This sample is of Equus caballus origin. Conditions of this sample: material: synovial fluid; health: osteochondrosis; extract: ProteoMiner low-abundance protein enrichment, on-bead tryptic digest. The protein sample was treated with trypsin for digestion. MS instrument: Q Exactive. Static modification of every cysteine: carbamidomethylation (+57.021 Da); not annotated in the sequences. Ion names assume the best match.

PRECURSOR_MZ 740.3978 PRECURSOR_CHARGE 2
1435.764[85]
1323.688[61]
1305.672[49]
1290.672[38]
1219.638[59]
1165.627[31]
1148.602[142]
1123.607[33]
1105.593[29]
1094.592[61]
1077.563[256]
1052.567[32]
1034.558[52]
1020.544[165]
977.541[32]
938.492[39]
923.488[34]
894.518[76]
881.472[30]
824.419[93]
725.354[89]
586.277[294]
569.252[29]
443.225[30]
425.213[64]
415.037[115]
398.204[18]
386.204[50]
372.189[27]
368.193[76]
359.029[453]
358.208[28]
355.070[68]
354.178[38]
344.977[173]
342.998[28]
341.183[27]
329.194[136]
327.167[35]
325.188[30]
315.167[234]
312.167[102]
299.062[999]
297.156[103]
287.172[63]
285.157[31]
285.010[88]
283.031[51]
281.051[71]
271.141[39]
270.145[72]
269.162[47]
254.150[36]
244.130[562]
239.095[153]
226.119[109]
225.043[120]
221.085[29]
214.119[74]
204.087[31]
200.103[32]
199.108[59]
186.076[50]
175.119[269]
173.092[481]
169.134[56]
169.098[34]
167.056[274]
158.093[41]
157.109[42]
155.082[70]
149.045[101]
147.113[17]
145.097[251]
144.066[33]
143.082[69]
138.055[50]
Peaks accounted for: y1 at 175.12; y3 at 329.19; y5 at 586.28; y10 at 1094.59; y11 at 1165.63; b2 at 173.09; b3 at 244.13; b4 at 315.17; b5 at 386.20; b6 at 443.23; b10 at 894.52; b14 at 1305.67; y1-H2O at 157.11; y1-NH3 at 158.09; y3-NH3 at 312.17; y5-NH3 at 569.25; y6-NH3 at 725.35; y7-NH3 at 824.42; y8-NH3 at 923.49; y9-NH3 at 1020.54; y10-NH3 at 1077.56; y11-NH3 at 1148.60; y12-NH3 at 1219.64; y13-NH3 at 1290.67; b2-H2O at 155.08; b3-H2O at 226.12; b4-H2O at 297.16; b5-H2O at 368.19; b6-H2O at 425.21; a2 at 145.10; a4 at 287.17; a5 at 358.21; AA internal at 143.08; AAG internal at 200.10; AAA internal at 214.12; GPV internal at 254.15; AAAG internal at 271.14; AAAA internal at 285.16; AGPV internal at 325.19
Top candidate: TAAAAGPVVRPCPGR, 99%
Calculated mass: 1478.7776 Da | Share of listed intensity explained: 54% | Organism: Equus caballus | Observed mass: 1478.781 Da | Cleavage: one end was not made by the enzyme